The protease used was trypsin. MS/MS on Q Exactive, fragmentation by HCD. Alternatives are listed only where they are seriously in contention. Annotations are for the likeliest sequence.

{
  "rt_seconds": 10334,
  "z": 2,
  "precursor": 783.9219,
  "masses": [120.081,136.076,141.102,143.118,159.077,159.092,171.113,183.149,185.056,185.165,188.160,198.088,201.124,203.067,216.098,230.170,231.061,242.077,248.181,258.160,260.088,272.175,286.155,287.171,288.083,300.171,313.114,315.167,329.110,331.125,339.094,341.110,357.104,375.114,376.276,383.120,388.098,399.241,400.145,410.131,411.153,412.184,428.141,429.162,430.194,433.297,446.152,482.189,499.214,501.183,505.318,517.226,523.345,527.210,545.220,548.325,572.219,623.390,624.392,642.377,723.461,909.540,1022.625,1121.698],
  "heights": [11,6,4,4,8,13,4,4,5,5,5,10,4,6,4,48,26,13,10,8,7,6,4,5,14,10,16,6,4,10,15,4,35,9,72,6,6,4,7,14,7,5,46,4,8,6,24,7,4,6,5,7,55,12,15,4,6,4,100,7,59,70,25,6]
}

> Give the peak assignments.
376.276 y1; 523.345 y2; 624.392 y3; 723.461 y4; 909.540 y5; 1022.625 y6; 1121.698 y7; 231.061 b2; 288.083 b3; 375.114 b4; 446.152 b5; 545.220 b6; 357.104 b4-18; 428.141 b5-18; 527.210 b6-18; 203.067 a2; 260.088 a3; 517.226 a6; 143.118 int(AV-28); 159.077 int(SA); 171.113 int(AV); 198.088 int(GSA-18); 201.124 int(VT); 216.098 int(GSA); 258.160 int(WV-28); 272.175 int(IW-28); 286.155 int(WV); 300.171 int(IW); 315.167 int(GSAV); 331.125 int(DGSA); 399.241 int(VIW); 120.081 imm F; 159.092 imm W; 230.170 intact tag

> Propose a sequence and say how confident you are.
  DDGSAVIWVTFK(tmt) (secure, 99%)

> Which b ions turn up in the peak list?
b2, b3, b4, b5 and b6.

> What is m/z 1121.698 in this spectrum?
m/z 1121.698 is assigned as y7, that is, the last 7 residues (VIWVTFK), charge 1+.